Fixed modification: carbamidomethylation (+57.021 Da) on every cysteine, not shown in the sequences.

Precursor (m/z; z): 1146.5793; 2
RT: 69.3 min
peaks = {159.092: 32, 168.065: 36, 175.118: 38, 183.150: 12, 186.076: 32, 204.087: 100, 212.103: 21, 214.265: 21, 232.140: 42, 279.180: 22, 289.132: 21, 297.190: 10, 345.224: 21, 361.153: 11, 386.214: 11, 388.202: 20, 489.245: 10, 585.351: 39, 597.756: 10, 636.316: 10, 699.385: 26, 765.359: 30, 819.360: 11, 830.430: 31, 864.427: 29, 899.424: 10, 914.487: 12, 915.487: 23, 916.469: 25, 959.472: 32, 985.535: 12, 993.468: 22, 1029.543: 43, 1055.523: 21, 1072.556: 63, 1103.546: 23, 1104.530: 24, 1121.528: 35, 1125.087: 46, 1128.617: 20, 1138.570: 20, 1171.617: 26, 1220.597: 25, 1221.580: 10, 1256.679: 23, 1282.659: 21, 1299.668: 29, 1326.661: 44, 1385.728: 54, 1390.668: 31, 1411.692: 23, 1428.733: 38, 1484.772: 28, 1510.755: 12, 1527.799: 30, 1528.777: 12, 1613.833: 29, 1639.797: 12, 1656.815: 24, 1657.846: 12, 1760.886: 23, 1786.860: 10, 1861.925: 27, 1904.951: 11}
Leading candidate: KCVTFEVEQVIEMNPK(+43.01)AAR, probability 0.85
PTMs: carbamylation on K16
Chemical formula: C98H162N28O31S2
Calculated mass: 2291.1402 Da
Precursor mass error: +1.7 ppm
Explained intensity: 44%
Neutral mass: 2291.144 Da
Stretches of unproven order: K1-C2, P15-A18
Annotated peaks:
mz,ion
175.12,y(1)
212.10,internal NP
289.13,b(2)
361.15,internal CVT
388.20,b(3)
489.25,b(4)
585.35,y(5)
636.32,b(5)
699.39,y(6)
765.36,b(6)
830.43,y(7)
864.43,b(7)
959.47,y(8)
993.47,b(8)
1055.52,y(9)-NH3
1072.56,y(9)
1121.53,b(9)
1171.62,y(10)
1220.60,b(10)
1282.66,y(11)-NH3
1299.67,y(11)
1411.69,y(12)-NH3
1428.73,y(12)
1510.76,y(13)-NH3
1527.80,y(13)
1639.80,y(14)-NH3
1656.82,y(14)
1786.86,b(15)-H2O
1904.95,y(16)

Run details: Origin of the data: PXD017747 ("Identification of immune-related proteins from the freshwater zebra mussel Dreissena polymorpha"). Species of origin: Dreissena polymorpha. The digesting enzyme was trypsin. Source instrument: Q Exactive HF.